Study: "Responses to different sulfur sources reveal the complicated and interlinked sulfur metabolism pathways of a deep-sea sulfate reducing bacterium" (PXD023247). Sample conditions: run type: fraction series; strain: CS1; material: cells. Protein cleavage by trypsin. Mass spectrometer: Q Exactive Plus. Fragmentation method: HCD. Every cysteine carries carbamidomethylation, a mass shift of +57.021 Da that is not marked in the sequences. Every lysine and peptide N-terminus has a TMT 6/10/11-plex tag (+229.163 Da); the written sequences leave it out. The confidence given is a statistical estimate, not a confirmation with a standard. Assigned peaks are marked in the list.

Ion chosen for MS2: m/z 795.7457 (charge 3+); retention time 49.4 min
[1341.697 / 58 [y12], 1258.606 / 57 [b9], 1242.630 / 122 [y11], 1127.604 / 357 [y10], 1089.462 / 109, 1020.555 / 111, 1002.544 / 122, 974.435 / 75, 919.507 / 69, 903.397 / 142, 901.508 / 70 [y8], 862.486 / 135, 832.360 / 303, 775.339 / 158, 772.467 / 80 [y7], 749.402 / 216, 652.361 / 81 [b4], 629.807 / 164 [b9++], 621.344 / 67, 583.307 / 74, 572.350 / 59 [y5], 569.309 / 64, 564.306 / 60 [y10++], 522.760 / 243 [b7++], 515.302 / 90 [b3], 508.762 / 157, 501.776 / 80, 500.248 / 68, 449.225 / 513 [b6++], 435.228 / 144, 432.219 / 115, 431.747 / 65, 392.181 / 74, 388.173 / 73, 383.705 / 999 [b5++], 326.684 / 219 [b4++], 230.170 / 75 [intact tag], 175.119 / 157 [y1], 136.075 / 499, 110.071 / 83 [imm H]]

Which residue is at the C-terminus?
Arginine [R].

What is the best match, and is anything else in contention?
* GVEHNMFVDPEESLANVLR - almost certain

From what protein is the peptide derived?
2Fe-2S iron-sulfur cluster binding domain-containing protein (E8L03_11880, A0ABX6NH41), residues 10 to 28; it is shared, with other genes numbering 1.

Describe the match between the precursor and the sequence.
Against the calculated m/z of 795.7405, the error is +6.5 ppm.

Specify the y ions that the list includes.
y1, y5, y7, y8, y10, y11 and y12.